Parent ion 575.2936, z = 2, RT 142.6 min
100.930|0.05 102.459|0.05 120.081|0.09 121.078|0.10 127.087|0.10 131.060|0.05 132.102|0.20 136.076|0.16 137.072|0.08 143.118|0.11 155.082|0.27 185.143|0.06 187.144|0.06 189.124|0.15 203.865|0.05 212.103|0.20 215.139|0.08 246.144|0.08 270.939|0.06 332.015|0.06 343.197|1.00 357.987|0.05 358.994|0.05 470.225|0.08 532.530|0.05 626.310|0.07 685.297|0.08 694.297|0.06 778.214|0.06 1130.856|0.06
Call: LTGTDVGYPGGL (confidence 0.90)
Modifications: none | Formula: C51H80N12O18 | Calculated mass: 1148.5714 Da | Share of listed intensity explained: 68% | Measured neutral mass: 1148.573 Da
Marked peaks:
int PG-CO: 127.087
y1: 132.102
immonium Y: 136.076
int PG: 155.082
a2: 187.144
y2: 189.124
int PGG: 212.103
b2: 215.139
y3: 246.144
y4: 343.197
b5-H2O: 470.225
b7-H2O: 626.310

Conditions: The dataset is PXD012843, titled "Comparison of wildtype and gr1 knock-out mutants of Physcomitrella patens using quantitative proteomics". The sample was obtained from Physcomitrium patens. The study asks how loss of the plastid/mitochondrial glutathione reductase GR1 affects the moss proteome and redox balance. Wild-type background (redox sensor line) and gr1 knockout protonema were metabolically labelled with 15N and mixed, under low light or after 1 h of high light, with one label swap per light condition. Cleaved with trypsin. Data were collected with HCD fragmentation on Q Exactive.